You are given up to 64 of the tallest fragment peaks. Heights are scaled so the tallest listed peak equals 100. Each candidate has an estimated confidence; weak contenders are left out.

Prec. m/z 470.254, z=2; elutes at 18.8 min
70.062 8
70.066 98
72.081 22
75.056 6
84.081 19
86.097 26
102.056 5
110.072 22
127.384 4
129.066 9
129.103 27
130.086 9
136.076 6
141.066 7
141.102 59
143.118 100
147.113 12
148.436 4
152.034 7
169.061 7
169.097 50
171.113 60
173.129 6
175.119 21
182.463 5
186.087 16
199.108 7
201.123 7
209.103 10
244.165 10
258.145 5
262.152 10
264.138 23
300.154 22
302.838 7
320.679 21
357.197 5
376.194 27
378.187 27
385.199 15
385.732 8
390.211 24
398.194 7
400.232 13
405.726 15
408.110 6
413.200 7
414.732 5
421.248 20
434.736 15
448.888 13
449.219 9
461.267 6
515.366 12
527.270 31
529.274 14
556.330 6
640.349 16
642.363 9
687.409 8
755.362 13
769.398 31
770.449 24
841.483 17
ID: AVELHQSR, very strong, 99%
Modified residues: none | Formula: C39H66N14O13 | Bond coverage: 7 of 7 | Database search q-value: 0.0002 | From protein: Constitutive coactivator of PPAR-gamma-like protein 2 (Fam120c, Q8C3F2) | Measured neutral mass: 938.493 Da
Ion assignments:
72.081 imm. V
86.097 imm. L/I
102.056 imm. E
110.072 imm. H
143.118 a2
171.113 b2
175.119 y1
262.152 y2
264.138 y4++
300.154 b3
320.679 y5++
376.194 y6-H2O++
385.199 y6++
390.211 y3
434.736 y7++
527.270 y4
640.349 y5
769.398 y6

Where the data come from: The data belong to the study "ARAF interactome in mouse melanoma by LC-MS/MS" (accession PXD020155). Species of origin: Mus musculus. The sample: strain: NRAS-mutated mouse melanoma cells; material: cultured melanoma cells; medium: HAM F-12 with 10% fetal bovine serum; extract: anti-ARAF immunoprecipitation, on-bead tryptic digest. Proteolytic enzyme: trypsin. These are HCD spectra acquired on Q Exactive HF-X.